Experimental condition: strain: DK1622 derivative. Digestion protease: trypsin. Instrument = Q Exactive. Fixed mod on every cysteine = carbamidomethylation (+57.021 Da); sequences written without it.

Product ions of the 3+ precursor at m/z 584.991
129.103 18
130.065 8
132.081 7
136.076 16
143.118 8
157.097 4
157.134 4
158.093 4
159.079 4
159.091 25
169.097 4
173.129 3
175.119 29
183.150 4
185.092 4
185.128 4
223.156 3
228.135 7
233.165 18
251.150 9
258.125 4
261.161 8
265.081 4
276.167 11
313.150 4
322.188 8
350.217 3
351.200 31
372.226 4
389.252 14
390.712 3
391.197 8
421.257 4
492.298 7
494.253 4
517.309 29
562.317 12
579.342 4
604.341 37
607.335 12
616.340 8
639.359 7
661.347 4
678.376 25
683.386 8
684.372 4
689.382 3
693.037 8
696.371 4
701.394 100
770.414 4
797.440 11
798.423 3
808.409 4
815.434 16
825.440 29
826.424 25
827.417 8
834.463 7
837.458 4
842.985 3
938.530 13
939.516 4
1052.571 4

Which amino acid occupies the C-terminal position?
Residue: arginine (R).

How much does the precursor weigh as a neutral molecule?
Subtract 1.00728 from the m/z and multiply the result by 3: 1751.951 Da.

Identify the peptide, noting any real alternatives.
WAVHLAFLNPSQLTR [secure, 99%]

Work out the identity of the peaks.
157.097 → internal PS-CO
157.134 → internal LA-CO
158.093 → y1-NH3
159.091 → immonium W
175.119 → y1
185.092 → internal PS
185.128 → internal LA
223.156 → internal HL-CO
228.135 → internal LN
233.165 → internal FL-CO
251.150 → internal HL
258.125 → b2
261.161 → internal FL
276.167 → y2
313.150 → internal PSQ
322.188 → internal HLA
350.217 → internal VHL
351.200 → y6^2
372.226 → y3-NH3
389.252 → y3
421.257 → internal AVHL
494.253 → b4
517.309 → y4
579.342 → a5
604.341 → y5
607.335 → b5
678.376 → b6
683.386 → y6-H2O
684.372 → y6-NH3
701.394 → y6
798.423 → y7-NH3
815.434 → y7
825.440 → b7
938.530 → b8
1052.571 → b9